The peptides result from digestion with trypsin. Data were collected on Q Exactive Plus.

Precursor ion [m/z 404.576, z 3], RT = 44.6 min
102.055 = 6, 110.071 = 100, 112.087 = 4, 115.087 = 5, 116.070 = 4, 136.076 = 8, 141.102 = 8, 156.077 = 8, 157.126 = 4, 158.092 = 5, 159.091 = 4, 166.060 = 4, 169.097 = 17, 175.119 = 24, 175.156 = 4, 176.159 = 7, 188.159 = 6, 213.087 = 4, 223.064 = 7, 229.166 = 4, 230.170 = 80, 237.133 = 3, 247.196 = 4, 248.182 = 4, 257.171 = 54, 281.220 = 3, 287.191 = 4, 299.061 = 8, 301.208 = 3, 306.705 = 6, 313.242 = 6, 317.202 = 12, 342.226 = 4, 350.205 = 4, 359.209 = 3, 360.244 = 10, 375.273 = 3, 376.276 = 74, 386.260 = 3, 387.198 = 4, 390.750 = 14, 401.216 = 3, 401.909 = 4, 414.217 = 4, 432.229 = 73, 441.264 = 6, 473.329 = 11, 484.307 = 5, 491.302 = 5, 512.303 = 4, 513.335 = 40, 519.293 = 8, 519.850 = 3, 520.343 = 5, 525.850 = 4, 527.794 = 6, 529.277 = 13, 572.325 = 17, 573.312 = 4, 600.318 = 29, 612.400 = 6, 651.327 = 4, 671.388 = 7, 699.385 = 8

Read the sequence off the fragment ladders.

At charge 3+, a precursor m/z of 404.576 gives a neutral mass of 1210.706 Da.

y ions read from the C-terminal end; the starting point is water plus a proton (19.018):
y1 376.276: +357.258 = K(+229.16)
y2 513.335: +137.059 = H
y3 612.400: +99.065 = V
Subtract the last y ion from the whole peptide (MH+): 599.31 = an unassigned stretch

b ions read from the N-terminal end; the starting point is a proton (1.007):
b1 317.202: +316.195 = S with the terminal +229.16
b2 432.229: +115.027 = D
b3 529.277: +97.048 = P
b4 600.318: +71.041 = A
b5 699.385: +99.067 = V
Gap between the last b ion and the whole peptide (MH+, less water): 494.32 = a gap that could be H + K(+229.16)

The spectrum matches (tmt)-SDPAVHK(tmt), whose calculated mass is 1210.708 Da.

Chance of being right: 99%
Fragment annotation:
| m/z | ion |
|---|---|
| 110.071 | immonium H |
| 141.102 | internal PA-CO |
| 169.097 | internal PA |
| 213.087 | internal DP |
| 230.170 | tag ion |
| 237.133 | internal VH |
| 257.171 | y2^2 |
| 306.705 | y3^2 |
| 317.202 | b1 |
| 342.226 | y4^2 |
| 376.276 | y1 |
| 390.750 | y5^2 |
| 414.217 | b2-H2O |
| 432.229 | b2 |
| 513.335 | y2 |
| 529.277 | b3 |
| 572.325 | a4 |
| 600.318 | b4 |
| 612.400 | y3 |
| 671.388 | a5 |
| 699.385 | b5 |